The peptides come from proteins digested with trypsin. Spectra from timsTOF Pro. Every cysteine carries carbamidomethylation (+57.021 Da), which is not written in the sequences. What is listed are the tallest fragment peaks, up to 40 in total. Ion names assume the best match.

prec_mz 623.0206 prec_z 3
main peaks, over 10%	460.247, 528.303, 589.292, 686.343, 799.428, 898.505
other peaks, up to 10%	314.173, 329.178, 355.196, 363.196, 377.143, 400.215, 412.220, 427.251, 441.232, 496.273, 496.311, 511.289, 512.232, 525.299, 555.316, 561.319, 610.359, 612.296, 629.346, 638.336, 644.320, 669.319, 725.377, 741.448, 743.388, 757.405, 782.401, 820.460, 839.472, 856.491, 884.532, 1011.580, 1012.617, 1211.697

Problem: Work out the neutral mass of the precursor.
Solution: Result 1866.040 Da; calc: (m/z − 1.00728) × 3.

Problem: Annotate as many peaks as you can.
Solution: y4 at 460.247; y5 +E at 589.292; y6 +P at 686.343; y7 +L at 799.428; y7^2 at 400.215; y8 +V at 898.505; y9 +L at 1011.580; y11 +SL at 1211.697; b4 at 427.251; b5 +T at 528.303; b7 +QS at 743.388; b8 +L at 856.491; y6-17 at 669.319; y7-17 at 782.401; y8-17^2 at 441.232; b7-18 at 725.377; int. PEGVE at 512.232

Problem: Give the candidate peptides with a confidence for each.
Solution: IDVVTQSLLVLPEGVER (0.99)

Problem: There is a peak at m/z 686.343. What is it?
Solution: The signal at m/z 686.343 corresponds to y6, namely the last 6 residues (PEGVER), charge 1+.

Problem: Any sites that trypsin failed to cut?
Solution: Count: 0.

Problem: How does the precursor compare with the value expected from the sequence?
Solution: Since the calculated m/z is 623.0227, the error works out to -3.3 ppm.